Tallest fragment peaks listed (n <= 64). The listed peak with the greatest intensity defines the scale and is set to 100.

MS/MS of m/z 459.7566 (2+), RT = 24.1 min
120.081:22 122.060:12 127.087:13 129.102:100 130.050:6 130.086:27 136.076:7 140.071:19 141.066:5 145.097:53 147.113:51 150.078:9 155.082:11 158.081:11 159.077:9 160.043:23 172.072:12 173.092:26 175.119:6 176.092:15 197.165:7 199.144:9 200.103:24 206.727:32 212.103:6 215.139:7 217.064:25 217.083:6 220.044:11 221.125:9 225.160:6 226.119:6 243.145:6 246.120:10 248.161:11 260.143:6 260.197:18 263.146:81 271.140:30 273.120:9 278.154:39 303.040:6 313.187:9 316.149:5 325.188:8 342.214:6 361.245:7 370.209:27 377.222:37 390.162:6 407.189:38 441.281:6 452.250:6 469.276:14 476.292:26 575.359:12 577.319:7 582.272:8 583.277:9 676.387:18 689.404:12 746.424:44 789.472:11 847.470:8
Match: ATGNVVVMK [probable, 90%]
Mods: none; Elemental formula: C39H71N11O12S; Calculated mass: 917.5004 Da; Precursor error: -1.9 ppm; Cleavages seen: 8 of 8; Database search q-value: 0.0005; Source protein: Aldehyde dehydrogenase, mitochondrial (ALDH2, P05091); Residues: 201-209; Order not shown by the fragments: none
What each peak is:
147.113	y1
278.154	y2
377.222	y3
476.292	y4
575.359	y5
689.404	y6
746.424	y7
847.470	y8
173.092	b2
129.102	y1-H2O
130.086	y1-NH3
260.143	y2-H2O
155.082	b2-H2O
212.103	b3-H2O
145.097	a2
271.140	GNV internal
273.120	TGN internal
313.187	NVV internal
370.209	GNVV internal

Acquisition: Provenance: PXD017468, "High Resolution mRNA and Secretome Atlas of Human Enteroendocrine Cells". The specimen is from Homo sapiens. Experimental condition: material: organoid conditioned medium; treatment: forskolin; dose: 10 µM; time: 24 h secretion after 5 days differentiation; extract: 10 kDa filtrate, endogenous peptides. Protease used: trypsin. Spectra from Q Exactive HF, fragmentation method HCD.